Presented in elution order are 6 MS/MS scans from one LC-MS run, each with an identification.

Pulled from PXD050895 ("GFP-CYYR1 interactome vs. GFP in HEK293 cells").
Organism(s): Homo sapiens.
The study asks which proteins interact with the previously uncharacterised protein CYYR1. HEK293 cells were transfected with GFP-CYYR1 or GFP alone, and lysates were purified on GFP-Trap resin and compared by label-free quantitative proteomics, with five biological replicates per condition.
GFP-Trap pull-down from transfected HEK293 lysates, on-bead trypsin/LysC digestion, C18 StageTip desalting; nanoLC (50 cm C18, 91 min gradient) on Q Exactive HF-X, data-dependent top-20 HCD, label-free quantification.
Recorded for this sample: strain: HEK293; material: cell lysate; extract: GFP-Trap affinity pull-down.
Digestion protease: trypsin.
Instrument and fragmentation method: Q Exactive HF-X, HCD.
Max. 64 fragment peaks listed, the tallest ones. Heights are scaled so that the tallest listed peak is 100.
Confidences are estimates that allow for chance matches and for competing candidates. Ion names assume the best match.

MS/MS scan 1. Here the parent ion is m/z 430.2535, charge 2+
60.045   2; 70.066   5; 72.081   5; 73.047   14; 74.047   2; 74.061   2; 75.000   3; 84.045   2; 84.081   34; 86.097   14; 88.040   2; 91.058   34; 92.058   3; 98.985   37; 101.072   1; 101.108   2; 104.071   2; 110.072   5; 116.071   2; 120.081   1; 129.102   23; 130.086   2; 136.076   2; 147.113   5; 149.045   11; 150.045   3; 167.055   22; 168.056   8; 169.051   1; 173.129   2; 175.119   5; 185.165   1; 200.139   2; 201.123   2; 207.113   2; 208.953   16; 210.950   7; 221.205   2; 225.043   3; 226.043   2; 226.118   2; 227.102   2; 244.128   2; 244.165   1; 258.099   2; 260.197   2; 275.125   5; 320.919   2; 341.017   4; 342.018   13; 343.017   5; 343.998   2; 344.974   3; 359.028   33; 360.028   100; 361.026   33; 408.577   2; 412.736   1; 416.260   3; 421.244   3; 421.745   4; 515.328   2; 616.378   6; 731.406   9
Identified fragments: y1 = 175.119 | y3 = 416.260 | y5 = 616.378 | y6 = 731.406 | b2 = 244.128 | b2-H2O = 226.118 | b2-NH3 = 227.102 | a1 = 101.108 | precursor-H2O 2+ = 421.244 | precursor-NH3 2+ = 421.745 | Imm-S = 60.045 | Imm-Q-NH3 = 84.045 | Imm-K-NH3 = 84.081 | Imm-L/I = 86.097 | Imm-D = 88.040 | Imm-Q = 101.072
Best hit: KDLSLQR (90%)
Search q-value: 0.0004; From protein: LON peptidase N-terminal domain and RING finger protein 2 (LONRF2, Q1L5Z9); Taxon: Homo sapiens

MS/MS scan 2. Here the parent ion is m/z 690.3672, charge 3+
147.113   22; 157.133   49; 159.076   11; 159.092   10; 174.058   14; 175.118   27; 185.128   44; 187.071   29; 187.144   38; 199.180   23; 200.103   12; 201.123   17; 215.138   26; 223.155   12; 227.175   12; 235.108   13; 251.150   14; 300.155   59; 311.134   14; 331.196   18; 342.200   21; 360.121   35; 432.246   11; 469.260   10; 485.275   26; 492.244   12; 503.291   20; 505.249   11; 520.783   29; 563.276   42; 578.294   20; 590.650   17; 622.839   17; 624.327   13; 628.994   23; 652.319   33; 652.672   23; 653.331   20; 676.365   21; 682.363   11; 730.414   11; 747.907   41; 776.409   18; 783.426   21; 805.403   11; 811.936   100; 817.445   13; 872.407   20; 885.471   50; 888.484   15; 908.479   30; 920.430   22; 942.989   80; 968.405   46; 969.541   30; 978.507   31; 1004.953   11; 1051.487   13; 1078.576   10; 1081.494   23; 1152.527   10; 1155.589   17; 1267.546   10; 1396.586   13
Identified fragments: y1 = 175.118 | y5 = 503.291 | y8 = 730.414 | y9 = 817.445 | y10 = 888.484 | y13 2+ = 622.839 | y15 2+ = 747.907 | y16 2+ = 783.426 | y17 2+ = 811.936 | y18 2+ = 885.471 | y18 3+ = 590.650 | y19 2+ = 942.989 | y19 3+ = 628.994 | y20 2+ = 978.507 | y20 3+ = 652.672 | b2 = 185.128 | b3 = 300.155 | y5-H2O = 485.275 | y14-H2O 2+ = 682.363 | a2 = 157.133 | internal AS = 159.076 | internal AD = 187.071 | internal LT-CO = 187.144 | internal LT = 215.138 | internal LH-CO = 223.155 | internal LH = 251.150
Best hit: LADFGALHRAEASGGLGGLTR (99%)
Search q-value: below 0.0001; From protein: Threonine--tRNA ligase, mitochondrial (TARS2, Q9BW92); Taxon: Homo sapiens

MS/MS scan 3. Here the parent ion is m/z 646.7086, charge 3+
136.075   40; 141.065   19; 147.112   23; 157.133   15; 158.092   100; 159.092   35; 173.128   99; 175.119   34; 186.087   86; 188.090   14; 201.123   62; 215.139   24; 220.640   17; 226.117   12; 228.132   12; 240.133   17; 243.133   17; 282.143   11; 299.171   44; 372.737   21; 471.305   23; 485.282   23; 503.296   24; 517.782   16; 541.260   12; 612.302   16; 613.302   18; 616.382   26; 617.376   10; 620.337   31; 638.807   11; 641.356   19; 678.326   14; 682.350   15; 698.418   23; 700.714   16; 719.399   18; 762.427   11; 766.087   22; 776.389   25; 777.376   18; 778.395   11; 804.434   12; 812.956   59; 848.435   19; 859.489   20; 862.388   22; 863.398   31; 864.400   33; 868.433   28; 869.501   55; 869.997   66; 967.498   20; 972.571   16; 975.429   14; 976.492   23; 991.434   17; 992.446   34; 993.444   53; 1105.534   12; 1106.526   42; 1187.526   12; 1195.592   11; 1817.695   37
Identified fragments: y1 = 147.112 | y4 = 471.305 | y6 = 698.418 | y13 2+ = 762.427 | y14 2+ = 812.956 | y15 2+ = 869.501 | b2 = 201.123 | y14-NH3 2+ = 804.434 | a2 = 173.128 | internal NIA = 299.171 | y15 2+ isotope = 869.997
Best hit: SLLTQLRAEDLNIAPRK (90%)
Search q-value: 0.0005; From protein: 2-aminoethanethiol dioxygenase (ADO, Q96SZ5); Taxon: Homo sapiens

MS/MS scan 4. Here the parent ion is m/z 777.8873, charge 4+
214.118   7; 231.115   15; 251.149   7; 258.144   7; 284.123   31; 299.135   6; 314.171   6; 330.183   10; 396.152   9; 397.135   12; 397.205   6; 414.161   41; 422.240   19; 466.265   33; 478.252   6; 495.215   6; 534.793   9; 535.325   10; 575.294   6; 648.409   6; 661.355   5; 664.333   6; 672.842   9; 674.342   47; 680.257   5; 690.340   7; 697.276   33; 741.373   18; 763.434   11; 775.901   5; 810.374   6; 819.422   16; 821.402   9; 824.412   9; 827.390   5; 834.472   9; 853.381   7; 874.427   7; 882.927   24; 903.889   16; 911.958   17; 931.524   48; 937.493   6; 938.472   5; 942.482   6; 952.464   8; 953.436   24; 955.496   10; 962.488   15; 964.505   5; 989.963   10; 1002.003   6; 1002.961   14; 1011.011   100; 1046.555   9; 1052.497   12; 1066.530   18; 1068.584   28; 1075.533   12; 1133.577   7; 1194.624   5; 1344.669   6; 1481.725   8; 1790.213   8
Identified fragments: y3 = 422.240 | y5 = 648.409 | y6 = 763.434 | y7 = 834.472 | y8 = 931.524 | y8 2+ = 466.265 | y9 = 1046.555 | y10 = 1133.577 | y12 = 1344.669 | y12 2+ = 672.842 | b2 = 251.149 | b5 = 535.325 | b8 = 955.496 | b8 2+ = 478.252 | b9 = 1068.584 | b9 2+ = 534.793 | b13 = 1481.725 | b13 2+ = 741.373 | b16 2+ = 882.927 | y2-NH3 = 258.144 | y12-NH3 2+ = 664.333 | b8-H2O = 937.493 | b8-NH3 = 938.472 | b16-NH3 2+ = 874.427 | internal DPA = 284.123 | internal PNS = 299.135 | internal PADL = 397.205 | internal PNSD = 414.161 | internal PADPN = 495.215
Best hit: IHKGVYQELPNSDPADPNSDPADLIFQK (90%)
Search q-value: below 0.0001; From protein: Schlafen family member 11 (SLFN11, Q7Z7L1); Taxon: Homo sapiens

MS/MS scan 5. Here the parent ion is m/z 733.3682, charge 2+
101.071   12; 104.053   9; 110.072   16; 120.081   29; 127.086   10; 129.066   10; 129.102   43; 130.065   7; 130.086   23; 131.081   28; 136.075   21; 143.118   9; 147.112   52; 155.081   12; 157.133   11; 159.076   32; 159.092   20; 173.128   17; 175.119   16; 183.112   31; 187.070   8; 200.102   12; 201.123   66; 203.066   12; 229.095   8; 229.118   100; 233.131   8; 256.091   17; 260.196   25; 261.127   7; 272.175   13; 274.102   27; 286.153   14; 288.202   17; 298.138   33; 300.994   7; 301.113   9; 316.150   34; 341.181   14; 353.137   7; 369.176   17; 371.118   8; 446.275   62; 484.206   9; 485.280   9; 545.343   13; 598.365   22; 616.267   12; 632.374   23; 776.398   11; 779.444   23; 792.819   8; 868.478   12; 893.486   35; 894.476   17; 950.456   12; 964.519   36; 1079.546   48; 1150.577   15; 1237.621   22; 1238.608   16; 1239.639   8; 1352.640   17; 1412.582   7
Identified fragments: y1 = 147.112 | y2 = 260.196 | y3 = 446.275 | y4 = 545.343 | y5 = 632.374 | y6 = 779.444 | y7 = 893.486 | y8 = 964.519 | y9 = 1079.546 | y10 = 1150.577 | y11 = 1237.621 | y12 = 1352.640 | b2 = 229.118 | b3 = 316.150 | y1-H2O = 129.102 | y1-NH3 = 130.086 | b3-H2O = 298.138 | b4-H2O = 369.176 | b5-H2O = 484.206 | a2 = 201.123 | internal SA-CO = 131.081 | internal SA = 159.076 | internal AD = 187.070 | internal DS = 203.066 | internal DSA-H2O = 256.091 | internal DSA = 274.102 | internal VW = 286.153 | internal DAN = 301.113 | Imm-F = 120.081 | Imm-W = 159.092
Best hit: LDSADANFSVWIK (99%)
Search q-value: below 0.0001; From protein: Isoform 2 of Protein SGT1 homolog (SUGT1, Q9Y2Z0-2); Taxon: Homo sapiens

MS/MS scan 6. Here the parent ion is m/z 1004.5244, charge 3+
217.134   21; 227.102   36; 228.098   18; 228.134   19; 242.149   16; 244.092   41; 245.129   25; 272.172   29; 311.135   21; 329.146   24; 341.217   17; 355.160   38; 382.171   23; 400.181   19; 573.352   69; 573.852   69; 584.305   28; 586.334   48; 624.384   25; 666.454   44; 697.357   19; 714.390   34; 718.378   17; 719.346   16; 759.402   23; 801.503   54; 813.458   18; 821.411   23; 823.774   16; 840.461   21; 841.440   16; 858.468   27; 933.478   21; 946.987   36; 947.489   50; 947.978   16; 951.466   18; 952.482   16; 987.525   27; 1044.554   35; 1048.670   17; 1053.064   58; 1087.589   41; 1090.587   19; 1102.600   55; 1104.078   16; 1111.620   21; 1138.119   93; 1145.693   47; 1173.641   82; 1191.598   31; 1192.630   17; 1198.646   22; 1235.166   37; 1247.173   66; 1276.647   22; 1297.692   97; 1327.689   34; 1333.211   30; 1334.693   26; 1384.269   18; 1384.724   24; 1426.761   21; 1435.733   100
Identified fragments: y7 = 801.503 | y9 = 1102.600 | y15 2+ = 946.987 | y17 2+ = 1053.064 | y19 2+ = 1138.119 | y20 2+ = 1173.641 | y21 2+ = 1247.173 | y22 2+ = 1297.692 | y23 2+ = 1333.211 | y17-NH3 2+ = 1044.554 | b3-H2O = 228.098 | b4-H2O = 329.146 | b5-H2O = 400.181 | b8-H2O = 719.346 | internal AAV = 242.149 | internal AAVV = 341.217 | y15 2+ isotope = 947.489
Best hit: GSTTATFAAVVLYVENERWDGVPFILR (90%)
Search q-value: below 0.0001; From protein: Glucose-6-phosphate 1-dehydrogenase (G6PD, P11413); Taxon: Homo sapiens